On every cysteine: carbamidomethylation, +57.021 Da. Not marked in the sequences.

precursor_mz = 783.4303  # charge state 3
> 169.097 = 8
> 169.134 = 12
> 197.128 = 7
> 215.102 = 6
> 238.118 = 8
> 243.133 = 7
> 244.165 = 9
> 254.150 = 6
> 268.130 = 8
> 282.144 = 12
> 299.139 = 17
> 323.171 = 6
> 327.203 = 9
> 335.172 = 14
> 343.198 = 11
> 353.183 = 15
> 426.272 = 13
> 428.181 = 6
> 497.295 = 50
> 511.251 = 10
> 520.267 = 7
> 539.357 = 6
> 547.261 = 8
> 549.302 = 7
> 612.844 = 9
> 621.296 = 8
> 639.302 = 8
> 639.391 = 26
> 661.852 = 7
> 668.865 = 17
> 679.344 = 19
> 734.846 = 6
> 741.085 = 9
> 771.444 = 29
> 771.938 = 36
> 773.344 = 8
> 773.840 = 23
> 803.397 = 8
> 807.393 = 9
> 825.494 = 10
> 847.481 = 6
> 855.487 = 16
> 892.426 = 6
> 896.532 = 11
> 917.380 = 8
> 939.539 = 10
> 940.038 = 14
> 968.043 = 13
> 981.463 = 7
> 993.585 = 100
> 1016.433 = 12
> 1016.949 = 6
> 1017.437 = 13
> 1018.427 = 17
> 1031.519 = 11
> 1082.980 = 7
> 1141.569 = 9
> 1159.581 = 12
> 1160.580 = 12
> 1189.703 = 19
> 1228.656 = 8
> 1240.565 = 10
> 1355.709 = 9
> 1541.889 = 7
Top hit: GAPSTGPAPAPGPTPVPASVPRPAAK [90%]
Error: +1.8 ppm
Cleavages seen: 9 of 25
Residues whose order the peaks leave open: G1-T5, P7-A8, P9-A10, P11-T14, P15-V16, S19-V20, P21-K26
Matched peaks: 639.391 y6, 825.494 y8, 896.532 y9, 993.585 y10, 497.295 y10++, 1189.703 y12, 1541.889 y16, 771.444 y16++, 855.487 y18++, 939.539 y20++, 968.043 y21++, 639.302 b8, 807.393 b10, 1159.581 b14, 1355.709 b16, 621.296 b8-H2O, 1141.569 b14-H2O, 169.097 int. AP, 169.134 int. PV-CO, 197.128 int. PV, 323.171 int. GPAP, 353.183 int. PGPT, 511.251 int. PSTGPA, 549.302 int. PGPTPV, 940.038 y20++ M+1, 1160.580 b14 M+1

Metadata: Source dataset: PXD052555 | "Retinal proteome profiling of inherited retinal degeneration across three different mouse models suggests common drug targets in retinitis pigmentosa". The sample was taken from Mus musculus. Retinal proteomes of inherited retinal degeneration mouse models were compared with age- and sex-matched wild-type mice to find shared disease pathways and possible drug targets in retinitis pigmentosa. This set holds the rd10 cohort reared in darkness to postnatal day 28, then moved to cyclic light and sampled at postnatal day 38, with 6 rd10 and 6 wild-type retinas analysed by data-dependent acquisition. Protease: trypsin. Tandem mass spectra were obtained on Q Exactive by means of HCD fragmentation.